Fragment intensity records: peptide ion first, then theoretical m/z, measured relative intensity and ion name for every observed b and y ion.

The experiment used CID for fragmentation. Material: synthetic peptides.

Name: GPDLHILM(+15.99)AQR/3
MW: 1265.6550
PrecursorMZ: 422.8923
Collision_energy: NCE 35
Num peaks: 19
155.081 5 b2
175.119 1 y1
261.129 2 y4^2+
270.108 4 b3
303.178 4 y2
317.671 6 y5^2+
374.215 23 y3
442.742 12 y7^2+
447.231 5 b8^2+
499.284 18 y8^2+
520.251 5 b5
521.250 15 y4
546.779 2 b10^2+
556.798 100 y9^2+
605.324 2 y10^2+
633.336 4 b6
634.334 7 y5
746.420 1 b7
747.418 3 y6

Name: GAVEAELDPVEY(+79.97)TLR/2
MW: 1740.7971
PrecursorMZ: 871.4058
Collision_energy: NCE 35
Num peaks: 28
288.203 3 y2
357.177 2 b4
389.251 4 y3
428.214 6 b5
479.226 6 y7^2+
557.257 23 b6
593.281 5 y9^2+
632.280 16 y4
657.802 6 y10^2+
670.341 53 b7
693.321 4 y11^2+
757.842 34 y12^2+
761.323 21 y5
785.368 48 b8
807.377 43 y13^2+
842.895 84 y14^2+
860.391 16 y6
882.420 3 b9
957.444 95 y7
981.489 14 b10
1072.471 100 y8
1110.531 10 b11
1185.555 45 y9
1314.598 20 y10
1353.561 5 b12
1385.635 17 y11
1454.609 7 b13
1567.693 8 b14

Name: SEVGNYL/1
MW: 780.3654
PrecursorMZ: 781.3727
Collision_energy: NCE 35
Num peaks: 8
295.165 2 y2
316.150 4 b3
373.172 1 b4
409.208 5 y3
466.230 7 y4
487.215 22 b5
565.298 68 y5
650.278 100 b6

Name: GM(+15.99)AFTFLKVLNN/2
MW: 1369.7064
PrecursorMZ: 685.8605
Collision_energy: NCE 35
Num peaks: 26
205.064 4 b2
247.104 18 y2
276.101 13 b3
360.188 13 y3
423.170 17 b4
424.255 4 y7^2+
456.736 2 b8^2+
459.256 11 y4
506.270 11 b9^2+
524.217 18 b5
562.812 37 b10^2+
583.832 2 y10^2+
587.351 61 y5
619.834 42 b11^2+
657.350 60 y11^2+
671.286 14 b6
700.435 33 y6
784.370 42 b7
847.504 35 y7
912.465 25 b8
948.551 56 y8
1011.533 52 b9
1095.620 18 y9
1124.617 100 b10
1166.657 15 y10
1238.660 4 b11

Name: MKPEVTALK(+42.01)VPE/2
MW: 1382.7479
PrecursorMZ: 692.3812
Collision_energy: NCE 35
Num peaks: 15
245.113 36 y2
260.143 2 b2
344.182 5 y3
514.287 2 y4
520.794 1 b9^2+
570.328 2 b10^2+
585.307 4 b5
618.855 2 b11^2+
627.371 2 y5
757.391 2 b7
799.456 3 y7
870.475 4 b8
1040.581 12 b9
1124.620 10 y10
1139.649 100 b10

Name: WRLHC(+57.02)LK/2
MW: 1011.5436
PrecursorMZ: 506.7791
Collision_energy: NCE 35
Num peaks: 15
147.113 7 y1
260.197 22 y2
297.169 4 b4^2+
343.188 17 b2
377.184 74 b5^2+
413.739 17 y6^2+
420.228 100 y3
433.726 78 b6^2+
456.272 17 b3
557.286 7 y4
593.331 59 b4
670.370 20 y5
753.361 35 b5
826.472 2 y6
866.445 87 b6

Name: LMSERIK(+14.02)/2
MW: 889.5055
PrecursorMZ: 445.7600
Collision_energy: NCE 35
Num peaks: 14
161.128 12 y1
245.132 11 b2
274.213 4 y2
309.157 1 b5^2+
323.698 20 y5^2+
332.164 7 b3
389.218 31 y6^2+
430.314 44 y3
461.206 7 b4
559.356 15 y4
617.308 12 b5
646.388 100 y5
730.392 24 b6
777.429 18 y6

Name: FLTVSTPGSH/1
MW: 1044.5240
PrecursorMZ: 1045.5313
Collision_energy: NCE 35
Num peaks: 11
300.130 1 y3
362.207 1 b3
397.183 100 y4
498.231 14 y5
585.263 21 y6
649.356 2 b6
684.331 10 y7
785.379 19 y8
803.430 1 b8
890.462 8 b9
898.463 1 y9

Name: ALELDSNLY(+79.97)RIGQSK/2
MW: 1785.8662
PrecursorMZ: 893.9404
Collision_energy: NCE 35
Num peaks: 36
314.171 13 b3
362.203 3 y3
419.225 36 y4
427.255 8 b4
466.223 1 y7^2+
522.766 5 y8^2+
532.309 18 y5
542.282 17 b5
579.787 5 y9^2+
623.303 100 y10^2+
628.290 8 b10^2+
629.314 6 b6
680.816 25 y11^2+
684.832 5 b11^2+
688.410 39 y6
713.342 7 b12^2+
737.359 93 y12^2+
743.357 9 b7
777.372 5 b13^2+
801.880 32 y13^2+
820.888 10 b14^2+
856.441 19 b8
858.422 13 y14^2+
931.440 51 y7
1044.524 26 y8
1099.471 9 b9
1158.567 30 y9
1245.599 89 y10
1255.572 29 b10
1360.626 34 y11
1368.656 74 b11
1425.677 24 b12
1473.710 13 y12
1553.736 44 b13
1602.752 2 y13
1640.768 5 b14

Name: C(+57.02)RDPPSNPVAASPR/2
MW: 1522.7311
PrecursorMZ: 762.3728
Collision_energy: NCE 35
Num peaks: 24
272.172 2 y2
317.139 4 b2
359.204 2 y3
414.177 2 b7^2+
430.241 3 y4
432.166 49 b3
462.703 1 b8^2+
546.793 5 y11^2+
547.756 2 b10^2+
583.275 2 b11^2+
600.346 6 y6
675.317 2 b13^2+
697.399 9 y7
713.304 3 b6
827.346 2 b7
898.474 2 y9
995.527 4 y10
1023.468 2 b9
1092.580 100 y11
1094.505 2 b10
1165.542 3 b11
1207.607 3 y12
1252.574 4 b12
1349.627 1 b13

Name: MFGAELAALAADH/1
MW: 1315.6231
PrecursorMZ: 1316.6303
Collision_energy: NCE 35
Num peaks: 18
407.175 1 b4
413.178 10 y4
526.262 35 y5
536.217 7 b5
597.299 41 y6
649.301 12 b6
668.336 22 y7
720.339 28 b7
781.420 24 y8
791.376 89 b8
904.460 97 b9
910.463 9 y9
975.497 100 b10
981.500 7 y10
1038.521 43 y11
1046.534 44 b11
1161.561 53 b12
1185.590 12 y12

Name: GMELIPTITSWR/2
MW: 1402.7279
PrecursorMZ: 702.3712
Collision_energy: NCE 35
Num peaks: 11
318.112 2 b3
431.196 12 b4
448.230 2 y3
544.280 49 b5
549.278 4 y4
608.340 2 y10^2+
855.464 3 b8
860.462 100 y7
956.512 2 b9
973.547 7 y8
1086.631 2 y9

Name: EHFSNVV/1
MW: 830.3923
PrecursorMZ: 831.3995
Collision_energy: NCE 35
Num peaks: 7
267.109 2 b2
414.177 11 b3
501.209 3 b4
565.298 6 y5
615.252 11 b5
702.357 2 y6
714.321 100 b6